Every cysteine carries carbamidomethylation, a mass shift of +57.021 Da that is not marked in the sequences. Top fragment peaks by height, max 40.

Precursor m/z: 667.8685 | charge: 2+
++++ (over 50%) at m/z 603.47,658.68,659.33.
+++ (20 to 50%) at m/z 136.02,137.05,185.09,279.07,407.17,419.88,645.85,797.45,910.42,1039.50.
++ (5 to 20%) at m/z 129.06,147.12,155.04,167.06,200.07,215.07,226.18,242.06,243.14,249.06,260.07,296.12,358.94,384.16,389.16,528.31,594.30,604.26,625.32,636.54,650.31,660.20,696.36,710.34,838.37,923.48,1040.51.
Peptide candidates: {"ER(+10)ELTAQIAAGR(+10)": "almost certain"}
Modified residues: a heavy SILAC label on R2 and a heavy SILAC label on R12; Calculated monoisotopic mass: 1333.7217 Da; Precursor error: +0.6 ppm; Cleavages seen: 10 of 11; Protein match: ATP-binding cassette sub-family F member 3 (ABCF3, Q9NUQ8); Residues: 268-279; Taxon: Homo sapiens
Matched peaks: 185.09 (y1), 242.06 (y2), 384.16 (y4), 625.32 (y6), 696.36 (y7), 797.45 (y8), 910.42 (y9), 1039.50 (y10), 603.47 (y11 2+), 296.12 (b2), 710.34 (b6), 838.37 (b7), 419.88 (b7 2+), 167.06 (y1-H2O), 279.07 (b2-NH3), 407.17 (b3-H2O), 923.48 (a8), 658.68 (p-H2O 2+), 1040.51 (y10 M+1)

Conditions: The material is from Homo sapiens. Spectra from Orbitrap Fusion. The fragment scans are low resolution (about ±0.5 m/z).